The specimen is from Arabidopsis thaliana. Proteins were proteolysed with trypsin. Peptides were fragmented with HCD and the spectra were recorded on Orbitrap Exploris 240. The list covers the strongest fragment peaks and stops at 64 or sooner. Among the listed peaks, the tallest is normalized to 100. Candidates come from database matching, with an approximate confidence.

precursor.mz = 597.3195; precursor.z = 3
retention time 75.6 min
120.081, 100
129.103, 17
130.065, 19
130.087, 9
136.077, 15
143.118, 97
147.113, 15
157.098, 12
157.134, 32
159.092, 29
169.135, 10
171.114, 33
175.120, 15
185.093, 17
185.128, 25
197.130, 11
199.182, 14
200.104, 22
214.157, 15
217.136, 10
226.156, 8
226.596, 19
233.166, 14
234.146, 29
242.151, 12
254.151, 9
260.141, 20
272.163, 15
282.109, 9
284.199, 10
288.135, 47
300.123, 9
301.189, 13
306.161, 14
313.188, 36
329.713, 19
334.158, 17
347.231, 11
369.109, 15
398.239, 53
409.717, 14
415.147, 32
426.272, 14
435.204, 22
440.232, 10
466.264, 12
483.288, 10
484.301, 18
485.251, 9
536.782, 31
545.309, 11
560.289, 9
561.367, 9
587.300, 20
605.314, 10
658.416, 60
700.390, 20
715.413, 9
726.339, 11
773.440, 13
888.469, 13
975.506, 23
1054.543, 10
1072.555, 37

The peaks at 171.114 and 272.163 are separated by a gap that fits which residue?
It works out to 101.049, which fits threonine (T) (residue mass 101.048).

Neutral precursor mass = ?
The calculation (m/z − 1.00728) × 3 returns 1788.937 Da.

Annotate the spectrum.
F immonium: 120.081
a(2): 143.118
y(6): 658.416
int(TW): 288.135
y(10): 1072.555
b(2): 171.114
int(PSDD): 415.147
y(10)²⁺: 536.782
y(2): 234.146
W immonium: 159.092
y(9): 975.506
int(TWF): 435.204
b(6)-H2O: 700.390
b(5)-H2O: 587.300
int(TW-CO): 260.141
y(6)²⁺: 329.713
int(WF): 334.158
y(1)-H2O: 129.103
int(PS): 185.093
y(1): 147.113
b(3): 272.163
int(WF-CO): 306.161
y(8): 888.469
y(7): 773.440
int(PS-CO): 157.098
y(3): 347.231
y(10)-H2O: 1054.543
b(5): 605.314
b(4)-H2O: 440.232
int(PSD): 300.123
b(3)-H2O: 254.151
int(PSD-H2O): 282.109
y(5): 561.367
y(1)-NH3: 130.087

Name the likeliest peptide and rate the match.
1. GLTWFIPSDDPTLISK: near certain, 99%